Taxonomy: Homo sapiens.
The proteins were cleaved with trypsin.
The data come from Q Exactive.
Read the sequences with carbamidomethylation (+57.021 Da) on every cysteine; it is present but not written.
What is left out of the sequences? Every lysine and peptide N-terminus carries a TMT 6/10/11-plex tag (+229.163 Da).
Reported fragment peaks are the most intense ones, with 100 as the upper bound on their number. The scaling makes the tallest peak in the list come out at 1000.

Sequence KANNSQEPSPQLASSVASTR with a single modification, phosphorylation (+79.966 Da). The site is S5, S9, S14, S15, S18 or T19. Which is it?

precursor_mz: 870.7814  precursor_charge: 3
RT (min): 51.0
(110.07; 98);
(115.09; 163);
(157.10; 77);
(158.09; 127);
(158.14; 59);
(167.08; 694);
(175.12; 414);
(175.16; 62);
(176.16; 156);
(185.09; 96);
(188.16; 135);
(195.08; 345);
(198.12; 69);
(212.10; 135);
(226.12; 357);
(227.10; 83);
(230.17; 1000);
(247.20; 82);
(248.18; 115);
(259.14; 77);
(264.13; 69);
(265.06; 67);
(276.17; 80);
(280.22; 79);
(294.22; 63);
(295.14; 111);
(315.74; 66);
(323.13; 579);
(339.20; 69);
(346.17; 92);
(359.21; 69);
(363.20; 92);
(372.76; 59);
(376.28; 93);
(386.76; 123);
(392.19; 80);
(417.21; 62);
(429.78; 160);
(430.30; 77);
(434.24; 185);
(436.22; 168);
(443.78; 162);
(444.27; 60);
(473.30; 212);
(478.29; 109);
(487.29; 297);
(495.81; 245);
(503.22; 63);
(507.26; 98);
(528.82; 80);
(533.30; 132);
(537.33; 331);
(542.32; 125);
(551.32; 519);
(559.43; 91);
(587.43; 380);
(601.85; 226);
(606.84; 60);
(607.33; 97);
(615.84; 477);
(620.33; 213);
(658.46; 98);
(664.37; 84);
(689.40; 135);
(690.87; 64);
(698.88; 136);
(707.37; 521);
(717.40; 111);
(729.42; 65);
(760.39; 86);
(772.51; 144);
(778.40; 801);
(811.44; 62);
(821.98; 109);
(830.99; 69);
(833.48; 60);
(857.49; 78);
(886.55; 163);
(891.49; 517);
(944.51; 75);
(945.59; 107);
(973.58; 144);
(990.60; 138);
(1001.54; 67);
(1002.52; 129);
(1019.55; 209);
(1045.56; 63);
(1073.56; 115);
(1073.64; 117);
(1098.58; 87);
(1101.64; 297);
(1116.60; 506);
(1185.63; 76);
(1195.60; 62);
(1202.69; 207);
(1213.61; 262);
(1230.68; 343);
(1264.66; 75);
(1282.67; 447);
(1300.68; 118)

The site is S9: KANNSQEPS[+79.9663]PQLASSVASTR. Checked against b6^2 at 551.32, b7^2 at 615.84 and b7 at 1230.68: S9 fits, no fit for S5. What is seen for y7 at 707.37, y8 at 778.40 and y9 at 891.49 fits S9 and does not fit S14. Take y7 at 707.37, y8 at 778.40 and y9 at 891.49: this evidence fits S9 and not S15.

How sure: 0.99
Peak assignments: intact tag (230.17); y8 (778.40); y7 (707.37); b6^2 (551.32); y9 (891.49); y11 (1116.60); b7^2 (615.84); y13-H3PO4 (1282.67); y1 (175.12); b1 (587.43); int. PQ (226.12); b7 (1230.68); b5^2 (487.29); b6 (1101.64); y6 (620.33); y10 (1019.55); a7 (1202.69); y4 (434.24); b4 (886.55); b4^2 (443.78); b3 (772.51); b5 (973.58); b9-H3PO4^2 (698.88); y5 (533.30); y10-NH3 (1002.52); y1-NH3 (158.09); b6-H2O^2 (542.32); b3^2 (386.76); a6 (1073.64); b5-H2O^2 (478.29); a5 (945.59); b2 (658.46); b7-NH3^2 (607.33); y3 (363.20); y3-NH3 (346.17); a1 (559.43); y11-H2O (1098.58); y8-H2O (760.39); b8^2 (664.37); int. EP (227.10); y2 (276.17); y2-NH3 (259.14); y12-H3PO4 (1185.63); int. PQ-CO (198.12); int. PQL (339.20); y10-H2O (1001.54); int. PS[+79.9663] (265.06); b1^2 (294.22); b11-H3PO4^2 (811.44); y4-NH3 (417.21); b7-H2O^2 (606.84)